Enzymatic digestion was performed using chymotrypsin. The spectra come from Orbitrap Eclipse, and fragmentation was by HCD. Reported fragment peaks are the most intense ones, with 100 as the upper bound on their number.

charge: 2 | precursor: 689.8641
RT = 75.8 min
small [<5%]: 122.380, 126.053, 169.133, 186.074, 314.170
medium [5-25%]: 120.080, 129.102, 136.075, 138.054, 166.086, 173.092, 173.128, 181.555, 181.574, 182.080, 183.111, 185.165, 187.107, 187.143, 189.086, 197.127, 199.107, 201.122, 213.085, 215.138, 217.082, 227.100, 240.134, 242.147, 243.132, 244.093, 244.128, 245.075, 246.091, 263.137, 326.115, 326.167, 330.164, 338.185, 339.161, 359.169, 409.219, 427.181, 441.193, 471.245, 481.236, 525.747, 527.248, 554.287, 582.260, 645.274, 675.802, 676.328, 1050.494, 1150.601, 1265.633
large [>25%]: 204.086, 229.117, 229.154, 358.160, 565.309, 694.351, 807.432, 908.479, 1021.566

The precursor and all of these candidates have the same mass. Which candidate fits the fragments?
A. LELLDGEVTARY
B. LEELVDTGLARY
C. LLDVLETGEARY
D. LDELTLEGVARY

Answer: D, LDELTLEGVARY. Matching the b and y ions to the spectrum gives 5 for A, 5 for B, 4 for C and 13 for D.

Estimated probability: 99%
Peak annotations:
  136.075 imm(Y)
  182.080 y1
  187.143 int LT-CO
  197.127 int LT-H2O
  201.122 a2
  215.138 int LT
  217.082 int DE-CO
  229.117 b2
  243.132 int EL
  245.075 int DE
  330.164 a3
  338.185 y2
  339.161 y6-NH3 2+
  358.160 b3
  409.219 y3
  471.245 b4
  554.287 b5-H2O
  565.309 y5
  694.351 y6
  807.432 y7
  908.479 y8
  1021.566 y9
  1150.601 y10
  1265.633 y11